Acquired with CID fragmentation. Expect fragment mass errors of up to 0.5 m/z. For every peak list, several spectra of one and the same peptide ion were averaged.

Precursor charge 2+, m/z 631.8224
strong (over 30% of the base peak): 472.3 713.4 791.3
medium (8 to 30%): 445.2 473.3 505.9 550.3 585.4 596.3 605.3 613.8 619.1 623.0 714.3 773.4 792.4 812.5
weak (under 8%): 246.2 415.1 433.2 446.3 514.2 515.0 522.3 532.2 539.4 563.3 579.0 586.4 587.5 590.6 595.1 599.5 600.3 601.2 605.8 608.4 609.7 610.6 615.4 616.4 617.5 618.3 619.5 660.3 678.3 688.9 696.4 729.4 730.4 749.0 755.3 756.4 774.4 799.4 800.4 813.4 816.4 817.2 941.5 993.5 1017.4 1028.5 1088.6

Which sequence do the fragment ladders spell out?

The precursor has m/z 631.8224 and charge 2+, which gives a neutral mass of 1261.630 Da.

Reading the y ions from the C-terminus, with water plus a proton (19.018) as the start:
y2 246.2: +227.2 = a gap that may be A + R, or K/Q + V, or L/I + N (this step gives no order)
y4 472.3: +226.1 = a gap that may be E + P, or L/I + L/I (this step gives no order)
y5 585.4: +113.1 = L/I
y6 713.4: +128.0 = K/Q
y7 812.5: +99.1 = V
y8 941.5: +129.0 = E
y9 1028.5: +87.0 = S
From the final y ion to the full peptide (MH+): 234.1 = an unassigned stretch

b series, read from the N-terminus, starting from a proton (1.007):
b ion 550.3: +549.3 = an unassigned stretch
b ion 678.3: +128.0 = K/Q
b ion 791.3: +113.0 = L/I
b ion 1088.6: +297.3 = an unassigned stretch
Subtracting water and the last b ion from MH+: 156.0 = R

From b 1088.6, y 246.2 and the neutral mass: 71.2 = A

Together the steps give [gap 234.1]SEV(K/Q)L[gap 226.1]AR, with each open stretch written as its mass. L stands for leucine or isoleucine, which have the same mass.

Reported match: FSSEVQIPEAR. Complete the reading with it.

FS accounts for the 234.1 gap (calc. 234.100).
PE accounts for the 226.1 gap (calc. 226.095).
Whole peptide: calculated 1261.630 Da, measured 1261.630.

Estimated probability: 0.99
Marked peaks:
* 246.2 = y2
* 472.3 = y4
* 585.4 = y5
* 713.4 = y6
* 812.5 = y7
* 941.5 = y8
* 1028.5 = y9
* 550.3 = b5
* 678.3 = b6
* 791.3 = b7
* 1088.6 = b10
* 696.4 = y6-NH3
* 505.9 = y9-H2O++
* 433.2 = b4-H2O
* 532.2 = b5-H2O
* 660.3 = b6-H2O
* 773.4 = b7-H2O
* 522.3 = a5
* 623.0 = prec-H2O++
* 473.3 = y4 iso1
* 586.4 = y5 iso1
* 714.3 = y6 iso1
* 792.4 = b7 iso1
* 813.4 = y7 iso1